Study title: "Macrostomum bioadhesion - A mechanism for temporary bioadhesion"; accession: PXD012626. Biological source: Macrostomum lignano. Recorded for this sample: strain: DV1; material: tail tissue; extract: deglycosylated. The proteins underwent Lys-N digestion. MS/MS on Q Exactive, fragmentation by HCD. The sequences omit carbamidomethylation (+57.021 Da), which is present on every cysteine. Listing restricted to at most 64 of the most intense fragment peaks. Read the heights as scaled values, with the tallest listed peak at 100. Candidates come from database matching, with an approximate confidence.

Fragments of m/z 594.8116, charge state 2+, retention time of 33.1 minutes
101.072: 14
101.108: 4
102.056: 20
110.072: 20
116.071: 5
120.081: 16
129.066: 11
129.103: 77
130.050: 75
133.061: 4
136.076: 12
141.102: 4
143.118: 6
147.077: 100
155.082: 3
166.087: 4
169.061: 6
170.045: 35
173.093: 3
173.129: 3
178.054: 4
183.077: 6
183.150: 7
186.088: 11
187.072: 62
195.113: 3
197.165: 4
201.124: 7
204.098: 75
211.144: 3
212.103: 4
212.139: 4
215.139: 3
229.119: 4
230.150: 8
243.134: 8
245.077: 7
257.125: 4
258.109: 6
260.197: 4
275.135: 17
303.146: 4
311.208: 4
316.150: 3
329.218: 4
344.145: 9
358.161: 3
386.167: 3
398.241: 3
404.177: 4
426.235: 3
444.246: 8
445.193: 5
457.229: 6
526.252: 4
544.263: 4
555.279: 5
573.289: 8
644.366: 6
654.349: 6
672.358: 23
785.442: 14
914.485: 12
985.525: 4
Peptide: KSIDEVIEAGQ (99%)
Mods: none
Mass error: +4.4 ppm
Share of listed intensity explained: 69%
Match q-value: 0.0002
Observed mass: 1187.609 Da
Order taken from the database: K1-I3
Ions assigned:
Q immonium	101.072
a1	101.108
E immonium	102.056
y1-H2O	129.066
y1-NH3	130.050
y1	147.077
int SI-CO	173.129
y2-H2O	186.088
y2-NH3	187.072
int SI	201.124
y2	204.098
int IE-CO	215.139
int ID	229.119
int IE	243.134
int DE	245.077
y3-H2O	257.125
y3-NH3	258.109
y3	275.135
b3-H2O	311.208
int SID	316.150
b3	329.218
int DEV	344.145
int IDE	358.161
y4-H2O	386.167
y4	404.177
b4-H2O	426.235
b4	444.246
int SIDE	445.193
int IDEV	457.229
b5-H2O	555.279
b5	573.289
a6	644.366
b6-H2O	654.349
b6	672.358
b7	785.442
b8	914.485
b9	985.525